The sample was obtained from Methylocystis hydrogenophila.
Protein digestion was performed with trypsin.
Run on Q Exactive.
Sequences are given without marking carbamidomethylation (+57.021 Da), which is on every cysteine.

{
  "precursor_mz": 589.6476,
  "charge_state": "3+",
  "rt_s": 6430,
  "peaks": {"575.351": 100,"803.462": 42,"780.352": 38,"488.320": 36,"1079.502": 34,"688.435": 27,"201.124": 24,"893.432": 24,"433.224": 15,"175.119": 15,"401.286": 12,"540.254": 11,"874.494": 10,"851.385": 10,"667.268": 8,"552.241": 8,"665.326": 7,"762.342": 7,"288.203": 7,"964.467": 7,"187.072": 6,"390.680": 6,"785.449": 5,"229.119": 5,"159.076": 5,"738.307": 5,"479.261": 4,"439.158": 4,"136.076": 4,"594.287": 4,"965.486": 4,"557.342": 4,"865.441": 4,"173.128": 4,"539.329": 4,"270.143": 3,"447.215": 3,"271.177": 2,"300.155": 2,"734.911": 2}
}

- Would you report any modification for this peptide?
  Yes. Modification list: deamidation on N2.

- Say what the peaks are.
  y1 +R 175.119, y2 +L 288.203, y3 +L 401.286, y4 +S 488.320, y5 +S 575.351, y6 +L 688.435, y7 +D 803.462, y8 +A 874.494, b2 +LN(deam) 229.119, b4 +LH 479.261, b5 +D 594.287, b6 +A 665.326, b7 +D 780.352, b7^2 390.680, b8 +L 893.432, b9 +A 964.467, b10 +D 1079.502, b10^2 540.254, y2-NH3 271.177, y5-H2O 557.342, y7-H2O 785.449, b7-H2O 762.342, a2 201.124, a8 865.441, int(DA-CO) 159.076, int(DA) 187.072, int(ADL) 300.155, int(HDAD) 439.158

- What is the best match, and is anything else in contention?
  {"LN(deam)LHDADLADLSSLLR": "98%"}

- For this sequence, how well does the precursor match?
  Error in ppm: 0.0 (calculated m/z 589.6476).

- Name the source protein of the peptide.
  GDP-mannose 4,6-dehydratase (gmd, A0A3G8M7U0, Methylocystis rosea), residues 55 to 70.